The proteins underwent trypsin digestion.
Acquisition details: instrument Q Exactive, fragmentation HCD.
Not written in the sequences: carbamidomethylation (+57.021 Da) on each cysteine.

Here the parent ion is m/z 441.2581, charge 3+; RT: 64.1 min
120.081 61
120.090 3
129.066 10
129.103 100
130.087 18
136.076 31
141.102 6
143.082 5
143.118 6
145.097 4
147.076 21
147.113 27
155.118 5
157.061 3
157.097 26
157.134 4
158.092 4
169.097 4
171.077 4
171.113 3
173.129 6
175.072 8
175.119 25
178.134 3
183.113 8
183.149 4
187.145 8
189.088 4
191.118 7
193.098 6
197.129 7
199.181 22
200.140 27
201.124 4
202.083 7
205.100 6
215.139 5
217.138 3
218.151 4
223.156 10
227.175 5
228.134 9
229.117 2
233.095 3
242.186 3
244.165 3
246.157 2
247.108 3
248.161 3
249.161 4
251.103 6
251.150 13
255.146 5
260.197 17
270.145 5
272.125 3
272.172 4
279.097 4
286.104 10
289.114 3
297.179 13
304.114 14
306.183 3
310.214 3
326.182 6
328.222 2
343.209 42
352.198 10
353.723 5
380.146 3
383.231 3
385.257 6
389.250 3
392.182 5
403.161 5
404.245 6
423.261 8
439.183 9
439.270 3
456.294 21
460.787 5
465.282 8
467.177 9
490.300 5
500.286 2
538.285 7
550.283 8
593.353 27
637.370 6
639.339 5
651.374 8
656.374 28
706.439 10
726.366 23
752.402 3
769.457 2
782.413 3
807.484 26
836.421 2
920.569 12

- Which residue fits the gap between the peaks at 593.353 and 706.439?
  The difference is 113.086, which corresponds to leucine or isoleucine (L/I), residue mass 113.084.

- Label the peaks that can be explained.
  343.21 y3, 593.35 y5, 807.48 y7, 175.12 y1, 147.08 a2, 456.29 y4, 297.18 y5^2, 920.57 y8, 706.44 y6, 352.20 int. TLH, 175.07 b2, 465.28 int. ITLH, 326.18 y3-NH3, 404.25 y7^2, 460.79 y8^2, 353.72 y6^2, 158.09 y1-NH3, 157.06 b2-H2O, 289.11 b3, 439.27 y4-NH3, 310.21 int. IIT-H2O, 328.22 int. IIT, 246.16 y2

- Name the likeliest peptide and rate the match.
  SSNIITLHIPAR
Posterior probability: 99%

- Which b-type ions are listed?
  b2 and b3.

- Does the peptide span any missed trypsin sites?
  Zero.

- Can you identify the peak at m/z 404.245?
  m/z: 404.245 | Ion: y7^2 | Description: the last 7 residues (TLHIPAR), charge 2+